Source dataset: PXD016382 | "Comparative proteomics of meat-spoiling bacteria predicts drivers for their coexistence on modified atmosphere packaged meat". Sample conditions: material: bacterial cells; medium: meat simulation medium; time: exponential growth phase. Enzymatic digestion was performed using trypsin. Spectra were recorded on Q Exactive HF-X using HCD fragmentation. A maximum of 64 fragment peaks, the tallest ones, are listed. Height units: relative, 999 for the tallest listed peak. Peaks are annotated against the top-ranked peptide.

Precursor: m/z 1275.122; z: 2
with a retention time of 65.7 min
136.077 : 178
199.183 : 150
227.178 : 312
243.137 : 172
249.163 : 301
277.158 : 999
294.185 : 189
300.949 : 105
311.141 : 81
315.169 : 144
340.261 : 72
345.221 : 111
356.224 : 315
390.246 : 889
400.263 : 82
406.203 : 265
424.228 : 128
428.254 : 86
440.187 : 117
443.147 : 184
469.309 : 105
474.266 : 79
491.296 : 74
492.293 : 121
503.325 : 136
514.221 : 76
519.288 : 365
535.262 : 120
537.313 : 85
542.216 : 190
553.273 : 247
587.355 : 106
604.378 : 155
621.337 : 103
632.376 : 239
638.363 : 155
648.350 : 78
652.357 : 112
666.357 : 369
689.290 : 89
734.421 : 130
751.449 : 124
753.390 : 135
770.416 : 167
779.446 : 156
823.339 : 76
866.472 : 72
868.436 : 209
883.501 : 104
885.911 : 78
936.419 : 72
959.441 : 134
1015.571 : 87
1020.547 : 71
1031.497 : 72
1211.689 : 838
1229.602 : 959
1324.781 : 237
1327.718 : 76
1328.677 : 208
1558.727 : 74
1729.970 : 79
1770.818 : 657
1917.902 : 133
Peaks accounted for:
y2 +FK 294.185
y5 +NMI 652.357
y7 +SE 868.436
y8 +Y 1031.497
y10 +PT 1229.602
y11 +V 1328.677
y13 +DD 1558.727
y15 +PD 1770.818
y15++ 885.911
y16 +F 1917.902
y16++ 959.441
b2 +YL 277.158
b3 +L 390.246
b4 +L 503.325
b5 +E 632.376
b6 +F 779.446
a2 249.163
a5 604.378
a6 751.449
int LL-CO 199.183
int LL 227.178
int LE 243.137
int LLL 340.261
int LLE 356.224
int PDDD 443.147
int LLLE 469.309
int PDDDV 542.216
imm. Y 136.077
First choice: YLLLEFPDDDVPTYSENMIFK (probable, 90%)
Mods: none | Chemical formula: C119H173N23O37S | Intensity explained: 58% | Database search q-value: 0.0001 | Source protein: Tyrosine-protein phosphatase (KIJ12_08770, A0A9Q3SWT8) | Taxon: Leuconostoc gasicomitatum | Order taken from the database: Y1-L2, P7-D8, P12-T13, S15-E16, N17-I19, F20-K21